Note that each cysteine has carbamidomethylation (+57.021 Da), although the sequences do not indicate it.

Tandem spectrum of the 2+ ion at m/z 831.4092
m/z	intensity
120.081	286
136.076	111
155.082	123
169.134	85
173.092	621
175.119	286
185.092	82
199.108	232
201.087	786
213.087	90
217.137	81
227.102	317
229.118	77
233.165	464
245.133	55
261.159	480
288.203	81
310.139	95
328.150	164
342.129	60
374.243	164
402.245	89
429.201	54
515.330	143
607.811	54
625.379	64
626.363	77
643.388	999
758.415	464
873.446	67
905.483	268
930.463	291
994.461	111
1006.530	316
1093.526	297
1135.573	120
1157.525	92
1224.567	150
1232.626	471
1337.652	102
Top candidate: AEIDPETFDQLNIR with an M+1 precursor
Estimated probability: 0.90
Mods: none
Theoretical neutral mass: 1659.8104 Da
Intensity explained: 69%
Cleavages seen: 11 of 13
Neutral mass: 1660.804 Da (M+1 peak)
Residues the ladder does not order: A1-E2, I3-D4
Marked peaks:
y1 +R	175.119
y2 +I	288.203
y3 +N	402.245
y4 +L	515.330
y5 +Q	643.388
y6 +D	758.415
y7 +F	905.483
y8 +T	1006.530
y9 +E	1135.573
y10 +P	1232.626
b2 +AE	201.087
b4 +ID	429.201
y5-NH3	626.363
y10-H2O^2	607.811
a2	173.092
internal-DP-CO	185.092
internal-PE-CO	199.108
internal-DP	213.087
internal-PE	227.102
internal-ID	229.118
internal-PET-H2O	310.139
internal-PET	328.150
internal-DPE	342.129
Imm-F	120.081

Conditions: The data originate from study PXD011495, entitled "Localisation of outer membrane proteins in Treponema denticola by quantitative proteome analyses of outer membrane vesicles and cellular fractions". Sample organism: Treponema denticola ATCC 35405. Conditions of this sample: strain: ATCC 35405. The proteins had been digested by trypsin. Which instrument? Q Exactive.